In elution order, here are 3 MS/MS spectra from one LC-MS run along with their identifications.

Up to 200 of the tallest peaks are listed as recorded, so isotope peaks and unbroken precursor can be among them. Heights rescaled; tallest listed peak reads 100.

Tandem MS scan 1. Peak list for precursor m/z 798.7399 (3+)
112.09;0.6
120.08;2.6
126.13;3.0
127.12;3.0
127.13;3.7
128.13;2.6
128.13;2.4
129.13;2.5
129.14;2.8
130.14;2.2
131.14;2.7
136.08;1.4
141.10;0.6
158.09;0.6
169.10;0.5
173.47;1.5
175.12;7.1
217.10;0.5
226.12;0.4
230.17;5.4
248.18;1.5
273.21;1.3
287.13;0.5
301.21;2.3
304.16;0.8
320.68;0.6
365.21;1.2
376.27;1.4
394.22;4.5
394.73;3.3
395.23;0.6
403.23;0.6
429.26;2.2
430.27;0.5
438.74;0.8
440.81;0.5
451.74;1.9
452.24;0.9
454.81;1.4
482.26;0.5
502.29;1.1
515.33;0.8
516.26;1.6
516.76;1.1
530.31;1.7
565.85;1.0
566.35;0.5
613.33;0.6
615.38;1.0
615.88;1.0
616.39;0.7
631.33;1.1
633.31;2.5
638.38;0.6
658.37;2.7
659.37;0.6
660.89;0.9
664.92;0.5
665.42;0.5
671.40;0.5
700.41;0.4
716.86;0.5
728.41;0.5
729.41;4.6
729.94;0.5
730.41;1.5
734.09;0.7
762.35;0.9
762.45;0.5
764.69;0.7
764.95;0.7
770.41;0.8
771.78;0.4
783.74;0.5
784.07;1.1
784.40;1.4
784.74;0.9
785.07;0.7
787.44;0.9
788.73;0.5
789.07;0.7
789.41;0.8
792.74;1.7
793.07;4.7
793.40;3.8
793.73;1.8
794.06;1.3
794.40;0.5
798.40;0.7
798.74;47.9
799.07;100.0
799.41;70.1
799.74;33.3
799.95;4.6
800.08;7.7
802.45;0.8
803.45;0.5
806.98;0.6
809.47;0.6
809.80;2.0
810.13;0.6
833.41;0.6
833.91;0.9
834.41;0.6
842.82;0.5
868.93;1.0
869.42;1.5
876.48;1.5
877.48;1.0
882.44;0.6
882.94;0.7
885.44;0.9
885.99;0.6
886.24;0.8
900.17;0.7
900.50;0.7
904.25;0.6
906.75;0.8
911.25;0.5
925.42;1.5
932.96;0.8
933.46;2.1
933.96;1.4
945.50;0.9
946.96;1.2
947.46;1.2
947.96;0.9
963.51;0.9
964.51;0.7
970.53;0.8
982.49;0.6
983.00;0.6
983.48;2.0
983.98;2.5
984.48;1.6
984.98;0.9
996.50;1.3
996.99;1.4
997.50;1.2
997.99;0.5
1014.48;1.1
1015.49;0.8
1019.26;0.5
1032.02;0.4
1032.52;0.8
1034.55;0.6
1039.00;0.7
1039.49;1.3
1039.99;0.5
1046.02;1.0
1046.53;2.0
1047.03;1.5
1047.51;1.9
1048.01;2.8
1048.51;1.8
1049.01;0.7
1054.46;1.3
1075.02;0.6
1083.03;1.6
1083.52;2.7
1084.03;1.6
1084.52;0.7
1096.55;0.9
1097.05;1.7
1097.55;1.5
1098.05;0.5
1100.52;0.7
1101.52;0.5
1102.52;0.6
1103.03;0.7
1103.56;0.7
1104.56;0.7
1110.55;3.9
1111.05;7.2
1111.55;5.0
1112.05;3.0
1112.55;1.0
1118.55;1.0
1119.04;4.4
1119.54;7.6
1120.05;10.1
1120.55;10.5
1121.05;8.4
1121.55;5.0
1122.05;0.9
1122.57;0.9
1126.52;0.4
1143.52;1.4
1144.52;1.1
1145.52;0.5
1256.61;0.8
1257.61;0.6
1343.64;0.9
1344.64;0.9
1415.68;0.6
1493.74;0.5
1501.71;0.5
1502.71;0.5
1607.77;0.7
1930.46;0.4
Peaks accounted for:
112.09: Imm-R-NH3
120.08: Imm-F
126.13: reporter
127.12: reporter
127.13: reporter
128.13: reporter
128.13: reporter
129.13: reporter
129.14: reporter
130.14: reporter
131.14: reporter
158.09: y1-NH3
175.12: y1
230.17: intact tag
273.21: a1
287.13: y2-NH3
301.21: b1
304.16: y2
394.22: y6^2
394.73: y6^2+i
395.23: y6^2+2i
403.23: y3
429.26: b2
430.27: b2+i
451.74: y7^2
452.24: y7^2+i
502.29: y4
516.26: y8^2
516.76: y8^2+i
530.31: b3
613.33: y5-H2O
631.33: y5
658.37: b4
659.37: b4+i
729.41: b5
730.41: b5+i
770.41: y6-NH3
787.44: y6
792.74: precursor-H2O^3
793.07: precursor-NH3^3
793.40: precursor-NH3^3+i
793.73: precursor-NH3^3+2i
794.06: precursor-NH3^3+3i
798.74: precursor^3
799.07: precursor^3+i
799.41: precursor^3+2i
799.74: precursor^3+3i
833.41: y14^2
833.91: y14^2+i
834.41: y14^2+2i
868.93: y15^2
869.42: y15^2+i
876.48: b6
877.48: b6+i
882.44: b14^2
882.94: b14^2+i
885.44: y7-NH3
932.96: y16^2
945.50: b7-H2O
946.96: b15^2
947.46: b15^2+i
947.96: b15^2+2i
963.51: b7
964.51: b7+i
983.48: y17^2
983.98: y17^2+i
984.48: y17^2+2i
984.98: y17^2+3i
996.50: b16^2
996.99: b16^2+i
997.50: b16^2+2i
997.99: b16^2+3i
1014.48: y8-NH3
1015.49: y8-NH3+i
1034.55: b8
1046.02: b17^2
1046.53: b17^2+i
1047.03: b17^2+2i
1047.51: y18^2
1048.01: y18^2+i
1048.51: y18^2+2i
1049.01: y18^2+3i
1103.56: b9-H2O
1104.56: b9-H2O+i
1110.55: b18^2
1111.05: b18^2+i
1111.55: b18^2+2i
1112.05: b18^2+3i
1143.52: y9-NH3
1144.52: y9-NH3+i
1145.52: y9-NH3+2i
1256.61: y10-NH3
1257.61: y10-NH3+i
1343.64: y11-NH3
1344.64: y11-NH3+i
1501.71: y13-NH3
1502.71: y13-NH3+i
1607.77: b13
Best candidate: [TMT6plex]-AQTQAFSASLEEDREVVER (high)
Observed mass: 2393.198 Da

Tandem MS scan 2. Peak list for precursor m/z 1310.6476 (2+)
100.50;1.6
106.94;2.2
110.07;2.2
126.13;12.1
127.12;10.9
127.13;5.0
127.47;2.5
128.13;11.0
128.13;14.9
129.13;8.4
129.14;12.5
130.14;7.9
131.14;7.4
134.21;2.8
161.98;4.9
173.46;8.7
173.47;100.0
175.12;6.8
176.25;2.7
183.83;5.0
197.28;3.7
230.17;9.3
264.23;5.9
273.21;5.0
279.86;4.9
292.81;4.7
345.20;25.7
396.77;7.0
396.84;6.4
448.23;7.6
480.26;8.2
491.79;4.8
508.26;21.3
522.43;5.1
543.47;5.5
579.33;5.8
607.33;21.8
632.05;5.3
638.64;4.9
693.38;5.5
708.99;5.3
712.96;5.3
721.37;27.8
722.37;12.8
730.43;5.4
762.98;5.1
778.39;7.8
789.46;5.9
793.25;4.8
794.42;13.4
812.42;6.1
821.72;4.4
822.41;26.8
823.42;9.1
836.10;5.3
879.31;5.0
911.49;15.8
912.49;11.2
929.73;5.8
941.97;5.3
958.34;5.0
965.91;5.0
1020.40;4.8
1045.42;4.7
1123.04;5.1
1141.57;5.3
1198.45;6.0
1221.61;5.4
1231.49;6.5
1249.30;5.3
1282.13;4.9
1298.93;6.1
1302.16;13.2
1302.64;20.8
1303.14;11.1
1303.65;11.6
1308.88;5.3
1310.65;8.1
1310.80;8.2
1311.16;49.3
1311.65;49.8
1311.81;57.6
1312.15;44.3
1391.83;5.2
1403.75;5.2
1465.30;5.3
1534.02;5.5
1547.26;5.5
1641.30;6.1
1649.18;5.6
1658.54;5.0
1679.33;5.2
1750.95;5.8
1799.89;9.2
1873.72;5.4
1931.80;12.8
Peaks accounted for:
110.07: Imm-H
126.13: reporter
127.12: reporter
127.13: reporter
128.13: reporter
128.13: reporter
129.13: reporter
129.14: reporter
130.14: reporter
131.14: reporter
175.12: y1
230.17: intact tag
345.20: b1
448.23: y3
480.26: a2
508.26: b2
579.33: a3
607.33: b3
693.38: a4
721.37: b4
722.37: b4+i
794.42: a5
812.42: y6
822.41: b5
823.42: b5+i
911.49: y7
912.49: y7+i
1310.65: precursor^2
Best candidate: [TMT6plex]-DYVNTPAETLFNDVNHLC[Carbamidomethyl]LR (fairly high)
Observed mass: 2619.281 Da

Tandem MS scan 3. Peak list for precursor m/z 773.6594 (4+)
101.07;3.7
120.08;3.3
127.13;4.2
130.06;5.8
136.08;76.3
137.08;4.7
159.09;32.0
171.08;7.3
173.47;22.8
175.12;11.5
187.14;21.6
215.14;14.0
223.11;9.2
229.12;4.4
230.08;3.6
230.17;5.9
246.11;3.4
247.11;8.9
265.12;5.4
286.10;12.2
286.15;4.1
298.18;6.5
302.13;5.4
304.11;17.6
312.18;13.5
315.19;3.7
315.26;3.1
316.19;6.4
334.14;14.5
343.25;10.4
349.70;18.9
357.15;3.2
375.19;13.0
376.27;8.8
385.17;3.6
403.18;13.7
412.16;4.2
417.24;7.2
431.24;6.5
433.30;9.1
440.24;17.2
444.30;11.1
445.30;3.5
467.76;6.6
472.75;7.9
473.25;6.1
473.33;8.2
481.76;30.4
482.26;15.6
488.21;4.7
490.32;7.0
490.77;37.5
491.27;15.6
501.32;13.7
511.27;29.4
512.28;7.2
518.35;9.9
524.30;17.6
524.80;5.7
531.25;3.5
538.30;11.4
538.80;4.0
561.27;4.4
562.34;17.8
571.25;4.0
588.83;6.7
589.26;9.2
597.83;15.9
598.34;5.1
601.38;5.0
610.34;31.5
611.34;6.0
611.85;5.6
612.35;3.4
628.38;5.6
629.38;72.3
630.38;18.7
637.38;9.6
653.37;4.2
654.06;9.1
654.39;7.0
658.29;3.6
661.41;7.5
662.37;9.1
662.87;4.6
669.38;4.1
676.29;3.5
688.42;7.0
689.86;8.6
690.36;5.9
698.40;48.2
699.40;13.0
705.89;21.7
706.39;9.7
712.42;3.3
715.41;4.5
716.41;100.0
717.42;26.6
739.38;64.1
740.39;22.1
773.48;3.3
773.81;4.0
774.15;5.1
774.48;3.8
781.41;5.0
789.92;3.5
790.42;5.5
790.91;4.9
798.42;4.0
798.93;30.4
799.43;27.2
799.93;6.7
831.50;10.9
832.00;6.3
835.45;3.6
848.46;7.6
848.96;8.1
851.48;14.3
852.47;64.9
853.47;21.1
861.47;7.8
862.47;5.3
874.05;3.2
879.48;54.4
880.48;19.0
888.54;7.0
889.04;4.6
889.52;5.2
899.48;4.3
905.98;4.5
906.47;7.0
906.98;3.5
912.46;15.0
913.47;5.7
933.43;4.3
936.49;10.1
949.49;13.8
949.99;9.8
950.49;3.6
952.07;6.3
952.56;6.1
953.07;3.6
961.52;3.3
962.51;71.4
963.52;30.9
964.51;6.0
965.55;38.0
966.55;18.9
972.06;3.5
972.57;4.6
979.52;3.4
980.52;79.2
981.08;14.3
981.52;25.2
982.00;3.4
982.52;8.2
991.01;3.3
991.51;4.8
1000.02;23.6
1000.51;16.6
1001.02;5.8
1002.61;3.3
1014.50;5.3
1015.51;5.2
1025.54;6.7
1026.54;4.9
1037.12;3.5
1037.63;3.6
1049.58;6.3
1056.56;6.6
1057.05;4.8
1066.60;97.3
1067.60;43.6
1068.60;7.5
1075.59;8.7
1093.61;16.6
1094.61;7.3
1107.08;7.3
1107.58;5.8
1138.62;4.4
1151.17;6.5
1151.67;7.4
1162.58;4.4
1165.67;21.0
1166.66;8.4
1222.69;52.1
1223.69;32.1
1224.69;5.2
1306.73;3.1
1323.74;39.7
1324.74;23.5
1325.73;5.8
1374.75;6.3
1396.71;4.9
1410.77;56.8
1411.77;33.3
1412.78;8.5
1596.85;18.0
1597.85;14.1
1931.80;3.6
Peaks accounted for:
101.07: Imm-Q
127.13: reporter
136.08: Imm-Y
137.08: Imm-Y+i
159.09: Imm-W
175.12: y1
187.14: internal TI-CO
215.14: internal TI
229.12: internal EV
230.17: intact tag
246.11: internal STG
247.11: internal YT-H2O
265.12: internal YT
286.10: internal TSD-H2O
286.15: internal VW
298.18: internal TIT-H2O
302.13: internal SDV
304.11: internal TSD
312.18: y2
315.26: a1
316.19: internal TIT
343.25: b1
403.18: internal TSDV
440.24: y3
444.30: b2
445.30: b2+i
473.33: a3
488.21: internal SDVW
501.32: b3
511.27: y4
512.28: y4+i
601.38: a4
610.34: y5
611.34: y5+i
612.35: y5+2i
629.38: b4
630.38: b4+i
653.37: y12-H2O^2
662.37: y12^2
662.87: y12^2+i
688.42: a5
698.40: b5-H2O
699.40: b5-H2O+i
705.89: y13^2
706.39: y13^2+i
716.41: b5
717.42: b5+i
739.38: y6
740.39: y6+i
789.92: y14-H2O^2
790.42: y14-NH3^2
790.91: y14-NH3^2+i
798.93: y14^2
799.43: y14^2+i
799.93: y14^2+2i
835.45: y7-NH3
848.46: y15^2
848.96: y15^2+i
851.48: a6
852.47: y7
853.47: y7+i
861.47: b6-H2O
862.47: b6-H2O+i
879.48: b6
880.48: b6+i
905.98: y16^2
906.47: y16^2+i
906.98: y16^2+2i
949.49: y17^2
949.99: y17^2+i
950.49: y17^2+2i
962.51: b7-H2O
963.52: b7-H2O+i
964.51: b7-H2O+2i
965.55: y8
966.55: y8+i
980.52: b7
981.52: b7+i
982.52: b7+2i
991.01: y18-H2O^2
991.51: y18-H2O^2+i
1000.02: y18^2
1000.51: y18^2+i
1001.02: y18^2+2i
1049.58: y9-NH3
1056.56: y19^2
1066.60: y9
1067.60: y9+i
1068.60: y9+2i
1075.59: b8-H2O
1093.61: b8
1094.61: b8+i
1107.08: y20^2
1107.58: y20^2+i
1165.67: y10
1166.66: y10+i
1222.69: y11
1223.69: y11+i
1224.69: y11+2i
1323.74: y12
1324.74: y12+i
1325.73: y12+2i
1396.71: b11
1410.77: y13
1411.77: y13+i
1412.78: y13+2i
1596.85: y14
1597.85: y14+i
Best candidate: [TMT6plex]-ITGQSYTITSDVWSTGVTLLEVAQHR (high)
Observed mass: 3090.608 Da

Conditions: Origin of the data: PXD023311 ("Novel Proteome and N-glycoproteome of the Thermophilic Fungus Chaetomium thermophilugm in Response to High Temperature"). Material from Thermochaetoides thermophila was analysed. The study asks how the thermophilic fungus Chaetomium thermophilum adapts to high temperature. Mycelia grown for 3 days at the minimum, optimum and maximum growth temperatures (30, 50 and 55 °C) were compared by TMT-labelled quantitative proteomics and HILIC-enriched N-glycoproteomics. The sample: strain: CGMCC 3.17990; material: mycelium; medium: CCM medium; time: 3 days growth; temperature: 30, 50 and 55 °C mixed in one TMT set; fraction: 2. The digest was prepared with trypsin. Mass spectrometer Q Exactive Plus, fragmentation HCD.